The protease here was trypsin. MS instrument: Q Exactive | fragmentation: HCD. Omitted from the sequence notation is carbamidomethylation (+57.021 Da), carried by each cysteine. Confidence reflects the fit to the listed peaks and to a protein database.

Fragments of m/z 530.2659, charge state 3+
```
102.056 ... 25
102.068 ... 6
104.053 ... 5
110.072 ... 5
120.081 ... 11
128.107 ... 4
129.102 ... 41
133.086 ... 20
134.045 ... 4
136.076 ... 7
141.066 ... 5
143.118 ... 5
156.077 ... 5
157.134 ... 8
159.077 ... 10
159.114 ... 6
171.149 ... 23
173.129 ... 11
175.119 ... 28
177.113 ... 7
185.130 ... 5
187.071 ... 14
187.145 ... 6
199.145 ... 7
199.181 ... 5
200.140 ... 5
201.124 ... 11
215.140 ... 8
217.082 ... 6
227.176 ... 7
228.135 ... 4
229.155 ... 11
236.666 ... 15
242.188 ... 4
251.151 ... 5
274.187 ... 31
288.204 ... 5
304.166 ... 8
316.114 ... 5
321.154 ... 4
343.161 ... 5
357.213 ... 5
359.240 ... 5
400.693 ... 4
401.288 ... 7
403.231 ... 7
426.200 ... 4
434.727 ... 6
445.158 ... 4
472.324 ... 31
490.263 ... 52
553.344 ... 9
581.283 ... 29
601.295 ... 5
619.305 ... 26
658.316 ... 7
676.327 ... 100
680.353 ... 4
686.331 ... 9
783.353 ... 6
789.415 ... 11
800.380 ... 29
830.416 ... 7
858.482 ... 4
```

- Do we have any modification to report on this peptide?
  No, none.

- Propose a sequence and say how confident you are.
  1) IKDAEENLGESEVR, probability 99%

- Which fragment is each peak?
  y1 +R: 175.119
y2 +V: 274.187
y3 +E: 403.231
y4 +S: 490.263
y5 +E: 619.305
y6 +G: 676.327
y7 +L: 789.415
b2 +IK: 242.188
b3 +D: 357.213
b6 +AEE: 686.331
b7 +N: 800.380
b7^2: 400.693
y5-18: 601.295
b7-17: 783.353
int(DA-28): 159.077
int(DA): 187.071
int(NL-28): 200.140
int(ES): 217.082
int(NL): 228.135
int(DAE): 316.114
int(DAEE): 445.158
imm E: 102.056

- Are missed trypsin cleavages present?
  1 skipped, after K2.